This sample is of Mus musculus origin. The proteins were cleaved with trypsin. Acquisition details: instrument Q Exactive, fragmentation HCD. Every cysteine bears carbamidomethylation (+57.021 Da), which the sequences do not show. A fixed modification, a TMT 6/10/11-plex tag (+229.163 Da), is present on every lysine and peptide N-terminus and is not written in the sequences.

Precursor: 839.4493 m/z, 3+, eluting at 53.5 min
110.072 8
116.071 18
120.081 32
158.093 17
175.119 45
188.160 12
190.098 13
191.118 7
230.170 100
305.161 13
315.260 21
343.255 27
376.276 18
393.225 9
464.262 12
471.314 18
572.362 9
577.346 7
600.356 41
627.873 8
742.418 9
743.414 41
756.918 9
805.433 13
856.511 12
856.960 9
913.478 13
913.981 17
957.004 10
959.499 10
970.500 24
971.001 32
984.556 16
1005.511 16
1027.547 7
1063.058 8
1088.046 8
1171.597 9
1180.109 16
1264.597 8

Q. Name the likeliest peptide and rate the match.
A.
* LQEE(me)IQLREEAENNLAAFR [90%]

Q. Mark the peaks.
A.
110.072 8 n/a
116.071 18 n/a
120.081 32 imm. F
158.093 17 y1-NH3+
175.119 45 y1+
188.160 12 n/a
190.098 13 n/a
191.118 7 n/a
230.170 100 intact tag
305.161 13 y2-NH3+
315.260 21 a1+
343.255 27 b1+
376.276 18 n/a
393.225 9 y3+
464.262 12 y4+
471.314 18 b2+
572.362 9 a3+
577.346 7 y5+
600.356 41 b3+
627.873 8 n/a
742.418 9 n/a
743.414 41 b4+
756.918 9 n/a
805.433 13 y7+
856.511 12 n/a
856.960 9 n/a
913.478 13 b13++
913.981 17 b13++ iso1
957.004 10 n/a
959.499 10 n/a
970.500 24 b14++
971.001 32 b14++ iso1
984.556 16 b6+
1005.511 16 y9+
1027.547 7 n/a
1063.058 8 n/a
1088.046 8 n/a
1171.597 9 n/a
1180.109 16 n/a
1264.597 8 n/a

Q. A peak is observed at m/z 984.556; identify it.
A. The peak at m/z 984.556 is b6+: the first 6 residues (LQEEIQ), charge 1+.

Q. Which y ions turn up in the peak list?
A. y1, y3, y4, y5, y7 and y9.

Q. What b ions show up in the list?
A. b1, b2, b3, b4, b6, b13 and b14.

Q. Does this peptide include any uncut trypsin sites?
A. 1 in total, after R8.